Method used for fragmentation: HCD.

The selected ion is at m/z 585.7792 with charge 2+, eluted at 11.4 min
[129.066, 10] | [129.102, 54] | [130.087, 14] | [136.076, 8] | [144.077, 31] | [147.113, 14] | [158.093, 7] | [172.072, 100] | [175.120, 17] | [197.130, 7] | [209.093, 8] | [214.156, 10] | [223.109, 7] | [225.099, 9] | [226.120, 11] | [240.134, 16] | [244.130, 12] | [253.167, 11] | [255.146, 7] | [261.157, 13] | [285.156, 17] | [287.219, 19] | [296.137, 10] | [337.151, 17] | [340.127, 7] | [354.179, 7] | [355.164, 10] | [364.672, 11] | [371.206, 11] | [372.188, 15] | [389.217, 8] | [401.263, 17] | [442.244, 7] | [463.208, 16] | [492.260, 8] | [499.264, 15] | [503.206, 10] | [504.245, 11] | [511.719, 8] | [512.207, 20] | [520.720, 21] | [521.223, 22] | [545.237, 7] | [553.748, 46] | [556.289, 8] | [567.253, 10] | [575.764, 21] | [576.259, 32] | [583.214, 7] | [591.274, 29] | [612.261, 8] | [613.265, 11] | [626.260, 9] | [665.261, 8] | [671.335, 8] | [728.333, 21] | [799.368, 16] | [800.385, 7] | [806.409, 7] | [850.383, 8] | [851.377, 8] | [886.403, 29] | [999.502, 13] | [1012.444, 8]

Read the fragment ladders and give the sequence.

A neutral mass of 1169.544 Da follows from the precursor at m/z 585.7792 with charge 2+.

The y series goes from the C-terminus, and its starting value is water plus a proton (19.018):
y1 147.113: +128.095 = K
y2 261.157: +114.044 = N
y3 389.217: +128.060 = Q
y4 504.245: +115.028 = D
y5 591.274: +87.029 = S
y6 728.333: +137.059 = H
y7 799.368: +71.035 = A
y8 886.403: +87.035 = S
y9 999.502: +113.099 = L/I
The last y ion falls 171.05 short of MH+, which corresponds to a mass that would fit G + N

The b series goes from the N-terminus, and its starting value is a proton (1.007):
b(n) 172.072: +171.065 = a mass that would fit G + N
b(n) 285.156: +113.084 = L/I
b(n) 372.188: +87.032 = S

From these steps alone: (171.065 Da)LSAHSDQNK. Each L may be isoleucine.

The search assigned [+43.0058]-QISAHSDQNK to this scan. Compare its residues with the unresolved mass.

171.065 = [+43.0058]-Q (calculated 171.064)
Calculated mass 1169.543 Da; observed 1169.544 Da.

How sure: 99%
Annotation:
172.072: b1
129.102: y1-H2O
144.077: a1
886.403: y8
591.274: y5
728.333: y6
285.156: b2
799.368: y7
372.188: b3
130.087: y1-NH3
147.113: y1
261.157: y2
999.502: y9
244.130: y2-NH3
364.672: y6++
504.245: y4
371.206: y3-H2O
296.137: y5++
355.164: b3-NH3
389.217: y3
354.179: b3-H2O
340.127: internal HSD